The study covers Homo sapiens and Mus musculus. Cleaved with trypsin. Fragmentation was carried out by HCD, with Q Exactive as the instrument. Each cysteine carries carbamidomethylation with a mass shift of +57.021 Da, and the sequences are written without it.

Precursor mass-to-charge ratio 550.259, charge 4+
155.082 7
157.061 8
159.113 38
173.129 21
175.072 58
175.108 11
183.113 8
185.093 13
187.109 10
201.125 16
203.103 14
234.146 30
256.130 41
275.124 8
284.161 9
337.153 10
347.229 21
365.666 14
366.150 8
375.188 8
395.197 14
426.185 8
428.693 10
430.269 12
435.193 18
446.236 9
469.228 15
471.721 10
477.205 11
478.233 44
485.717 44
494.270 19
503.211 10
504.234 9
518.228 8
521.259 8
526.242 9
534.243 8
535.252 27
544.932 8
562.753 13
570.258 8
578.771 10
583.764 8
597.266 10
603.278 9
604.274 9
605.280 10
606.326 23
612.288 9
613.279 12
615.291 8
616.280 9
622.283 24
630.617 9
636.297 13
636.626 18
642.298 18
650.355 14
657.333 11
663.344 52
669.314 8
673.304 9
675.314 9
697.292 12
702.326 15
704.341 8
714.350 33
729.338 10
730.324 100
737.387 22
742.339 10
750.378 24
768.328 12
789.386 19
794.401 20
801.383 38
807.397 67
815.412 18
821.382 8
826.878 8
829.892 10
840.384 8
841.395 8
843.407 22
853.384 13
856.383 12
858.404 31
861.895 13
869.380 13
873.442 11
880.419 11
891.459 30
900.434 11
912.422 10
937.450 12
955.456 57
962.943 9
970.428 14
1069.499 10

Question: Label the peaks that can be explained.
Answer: 234.146 is y2 +SK, 347.229 is y3 +L, 494.270 is y4 +M(+15.99), 657.333 is y5 +Y, 714.350 is y6 +G, 801.383 is y7 +S, 858.404 is y8 +G, 955.456 is y9 +P, 478.233 is y9^2, 1069.499 is y10 +N, 535.252 is y10^2, 729.338 is y13^2 +HHN, 861.895 is y16^2 +AGH, 912.422 is y17^2 +T, 962.943 is y18^2 +T, 642.298 is y18^3, 675.314 is y19^3 +V, 175.072 is b2 +SS, 375.188 is b4 +VT, 622.283 is b12^2, 430.269 is y4-CH4SO, 650.355 is y6-CH4SO, 737.387 is y7-CH4SO, 794.401 is y8-CH4SO, 891.459 is y9-CH4SO, 937.450 is y9-H2O, 446.236 is y9-CH4SO^2, 469.228 is y9-H2O^2, 583.764 is y11-NH3^2, 829.892 is y16-CH4SO^2, 853.384 is y16-NH3^2, 880.419 is y17-CH4SO^2, 157.061 is b2-H2O, 256.130 is b3-H2O, 613.279 is b12-H2O^2, 366.150 is int. HNN, 503.211 is int. HHNN

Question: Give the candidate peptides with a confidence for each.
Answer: SSVTTAGHHHNNPGSGYM(+15.99)LSK [0.99]

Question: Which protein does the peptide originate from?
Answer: Glutamate receptor ionotropic, NMDA 2B (Grin2b, Q01097, Mus musculus), residues 1353 to 1373.

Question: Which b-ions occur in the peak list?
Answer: b2, b4 and b12.